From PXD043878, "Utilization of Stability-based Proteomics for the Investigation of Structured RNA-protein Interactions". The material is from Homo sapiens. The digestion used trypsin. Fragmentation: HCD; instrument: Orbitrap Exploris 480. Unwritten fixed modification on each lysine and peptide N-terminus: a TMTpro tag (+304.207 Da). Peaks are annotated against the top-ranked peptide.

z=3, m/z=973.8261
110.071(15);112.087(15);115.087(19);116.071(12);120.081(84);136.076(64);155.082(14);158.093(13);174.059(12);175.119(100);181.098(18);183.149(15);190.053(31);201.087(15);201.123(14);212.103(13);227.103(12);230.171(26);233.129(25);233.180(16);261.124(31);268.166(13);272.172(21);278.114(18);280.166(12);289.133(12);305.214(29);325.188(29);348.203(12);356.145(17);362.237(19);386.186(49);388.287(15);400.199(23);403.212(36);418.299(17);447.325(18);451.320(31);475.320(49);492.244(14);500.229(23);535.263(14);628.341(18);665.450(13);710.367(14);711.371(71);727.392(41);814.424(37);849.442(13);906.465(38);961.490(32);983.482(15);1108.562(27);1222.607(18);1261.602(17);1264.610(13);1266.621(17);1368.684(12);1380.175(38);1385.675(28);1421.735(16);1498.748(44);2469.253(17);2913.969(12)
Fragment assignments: 112.087 immonium R-NH3, 120.081 immonium F, 136.076 immonium Y, 158.093 y1-NH3, 175.119 y1, 212.103 NP internal, 233.129 PY-CO internal, 261.124 PY internal, 278.114 YN internal, 289.133 y2-NH3, 305.214 cleaved tag, 325.188 PLN internal, 362.237 b1, 386.186 y3-NH3, 403.212 y3, 447.325 a2, 475.320 b2, 500.229 y4-NH3, 710.367 y6-NH3, 711.371 b10++, 727.392 y6, 814.424 y7, 849.442 b12++, 906.465 b13++, 961.490 y8, 1108.562 y9, 1222.607 y10, 1385.675 y11, 1421.735 b10, 1498.748 y12
ID: GLPYRATENDIYNFFSPLNPMR
Assignment confidence: secure
Modified residues: only the fixed ones
Molecular formula: C127[13C]7H200N32[15N]2O37S
Theoretical neutral mass: 2918.4710 Da
Precursor mass error: -5.0 ppm
Explained intensity: 64%
Protein: Heterogeneous nuclear ribonucleoprotein H2 (HNRNPH2, P55795)
Residues: 295-316